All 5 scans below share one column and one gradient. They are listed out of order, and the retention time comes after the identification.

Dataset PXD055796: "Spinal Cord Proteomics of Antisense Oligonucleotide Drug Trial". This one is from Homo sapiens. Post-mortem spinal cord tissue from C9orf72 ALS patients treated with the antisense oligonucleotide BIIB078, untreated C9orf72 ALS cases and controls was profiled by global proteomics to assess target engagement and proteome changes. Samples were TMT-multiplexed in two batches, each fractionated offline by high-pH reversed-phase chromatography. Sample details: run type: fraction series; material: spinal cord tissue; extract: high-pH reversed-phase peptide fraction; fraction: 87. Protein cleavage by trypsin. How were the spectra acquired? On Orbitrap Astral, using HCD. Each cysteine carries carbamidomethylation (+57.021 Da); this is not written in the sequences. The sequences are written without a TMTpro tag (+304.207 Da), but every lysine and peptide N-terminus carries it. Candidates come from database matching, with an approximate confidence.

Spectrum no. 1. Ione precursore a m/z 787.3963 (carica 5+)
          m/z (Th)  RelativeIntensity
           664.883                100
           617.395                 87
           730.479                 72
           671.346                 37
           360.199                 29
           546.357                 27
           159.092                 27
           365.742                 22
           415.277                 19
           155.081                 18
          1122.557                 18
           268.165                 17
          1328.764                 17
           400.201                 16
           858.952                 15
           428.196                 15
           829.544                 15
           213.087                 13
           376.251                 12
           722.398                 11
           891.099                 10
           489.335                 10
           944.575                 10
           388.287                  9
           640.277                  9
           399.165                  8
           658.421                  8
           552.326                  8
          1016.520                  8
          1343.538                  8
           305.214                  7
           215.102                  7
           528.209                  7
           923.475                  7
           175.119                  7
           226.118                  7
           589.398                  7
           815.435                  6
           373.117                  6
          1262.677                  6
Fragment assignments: 155.081: internal PG, 159.092: immonium W, 175.119: y1, 213.087: internal PD, 215.102: internal VD, 226.118: internal PQ, 268.165: internal PGL, 305.214: tag ion, 360.199: y3, 373.117: internal CPD, 376.251: b1, 399.165: internal PDW, 428.196: internal PGLC, 489.335: b2, 528.209: internal PDWE, 546.357: b3, 552.326: y7++, 589.398: a4, 617.395: b4, 640.277: internal PGLCPD, 658.421: internal PQK, 664.883: y9++, 671.346: y6, 722.398: y10++, 730.479: b5, 815.435: y11++, 829.544: b6, 858.952: y12++, 891.099: y20+++, 923.475: y13++, 944.575: b7, 1016.520: y14++, 1122.557: y16++, 1262.677: b10, 1328.764: y9
Match: ALGALVDSCAPGLCPDWESWDPQKPVDNAR - 0.99
Elution time: 13.5 minutes

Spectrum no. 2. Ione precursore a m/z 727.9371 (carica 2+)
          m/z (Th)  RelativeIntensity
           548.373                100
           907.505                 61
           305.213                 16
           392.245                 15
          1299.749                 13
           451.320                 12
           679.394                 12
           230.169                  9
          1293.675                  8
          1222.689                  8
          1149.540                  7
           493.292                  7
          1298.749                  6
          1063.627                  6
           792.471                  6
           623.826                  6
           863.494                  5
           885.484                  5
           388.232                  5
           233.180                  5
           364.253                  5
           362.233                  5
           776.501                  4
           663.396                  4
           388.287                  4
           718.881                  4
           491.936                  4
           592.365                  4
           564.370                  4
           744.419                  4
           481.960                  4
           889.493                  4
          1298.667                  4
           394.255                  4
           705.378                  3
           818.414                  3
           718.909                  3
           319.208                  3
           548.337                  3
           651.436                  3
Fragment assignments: 305.213: tag ion, 364.253: a1, 392.245: b1, 451.320: y1, 493.292: b2, 548.373: y2, 564.370: a3, 592.365: b3, 663.396: y3, 679.394: b4, 792.471: b5, 889.493: b6-H2O, 907.505: b6, 1063.627: y7
Match: STVSLDPK - 0.99
Elution time: 4.4 minutes

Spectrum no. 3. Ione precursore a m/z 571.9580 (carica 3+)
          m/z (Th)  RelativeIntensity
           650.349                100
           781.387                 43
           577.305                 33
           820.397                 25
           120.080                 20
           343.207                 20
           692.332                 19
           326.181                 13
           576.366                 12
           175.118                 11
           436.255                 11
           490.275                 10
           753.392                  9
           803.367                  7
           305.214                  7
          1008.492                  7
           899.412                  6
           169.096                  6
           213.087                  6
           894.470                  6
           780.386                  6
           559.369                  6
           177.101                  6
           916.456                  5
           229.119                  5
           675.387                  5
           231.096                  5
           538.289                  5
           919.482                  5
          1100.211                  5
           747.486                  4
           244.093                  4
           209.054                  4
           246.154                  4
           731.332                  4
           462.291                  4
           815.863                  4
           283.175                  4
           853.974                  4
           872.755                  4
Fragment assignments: 120.080: immonium F, 169.096: internal PA, 175.118: y1, 244.093: internal QD, 246.154: y2, 305.214: tag ion, 326.181: y3-NH3, 343.207: y3, 436.255: b1, 490.275: y4, 577.305: y5, 650.349: b3, 692.332: y6, 753.392: a4, 781.387: b4, 803.367: y7-NH3, 820.397: y7, 894.470: b5, 916.456: y8-NH3
Match: MVDMLQDSFPAR - 0.99
Elution time: 11.0 minutes

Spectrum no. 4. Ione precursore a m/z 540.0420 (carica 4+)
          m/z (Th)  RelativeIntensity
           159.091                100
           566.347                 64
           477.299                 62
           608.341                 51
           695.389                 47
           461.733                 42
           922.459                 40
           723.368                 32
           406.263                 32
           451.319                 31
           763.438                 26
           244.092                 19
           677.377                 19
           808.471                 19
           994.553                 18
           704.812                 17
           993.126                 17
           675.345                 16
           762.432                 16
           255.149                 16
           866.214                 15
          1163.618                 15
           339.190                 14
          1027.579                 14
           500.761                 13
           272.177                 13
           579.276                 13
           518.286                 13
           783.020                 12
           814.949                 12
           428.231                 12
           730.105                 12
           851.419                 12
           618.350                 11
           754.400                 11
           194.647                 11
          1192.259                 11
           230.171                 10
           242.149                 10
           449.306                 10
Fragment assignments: 159.091: immonium W, 242.149: internal LQ, 244.092: internal DQ, 339.190: y3-H2O++, 406.263: b1, 428.231: internal LQW, 449.306: a2, 451.319: y1, 477.299: b2, 566.347: y2, 608.341: b3, 618.350: y7++, 677.377: y3-H2O, 695.389: y3, 723.368: b4, 808.471: y4, 851.419: b5, 922.459: b6, 994.553: y5, 1163.618: b8
Match: TAMDQALQWLEDK - 0.99
Elution time: 14.4 minutes

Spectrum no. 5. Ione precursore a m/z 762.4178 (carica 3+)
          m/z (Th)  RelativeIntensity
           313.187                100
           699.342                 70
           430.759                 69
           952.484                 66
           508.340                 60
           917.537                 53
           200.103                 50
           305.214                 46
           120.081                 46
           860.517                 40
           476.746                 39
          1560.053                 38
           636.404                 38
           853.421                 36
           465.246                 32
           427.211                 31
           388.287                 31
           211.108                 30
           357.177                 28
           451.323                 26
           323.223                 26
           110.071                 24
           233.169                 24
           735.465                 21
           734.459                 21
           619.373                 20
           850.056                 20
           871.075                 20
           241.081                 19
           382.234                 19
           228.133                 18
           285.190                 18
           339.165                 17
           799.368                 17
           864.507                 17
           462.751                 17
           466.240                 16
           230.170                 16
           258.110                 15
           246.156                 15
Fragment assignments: 120.081: immonium F, 246.156: y2-NH3++, 305.214: tag ion, 339.165: internal EVQ-H2O, 357.177: internal EVQ, 451.323: y1, 465.246: b1, 508.340: y2, 619.373: y3-NH3, 636.404: y3, 699.342: b3, 735.465: y4, 853.421: b5, 864.507: y5, 952.484: b6
Match: CFSPGVIEVQEVQGK - 0.99
Elution time: 9.3 minutes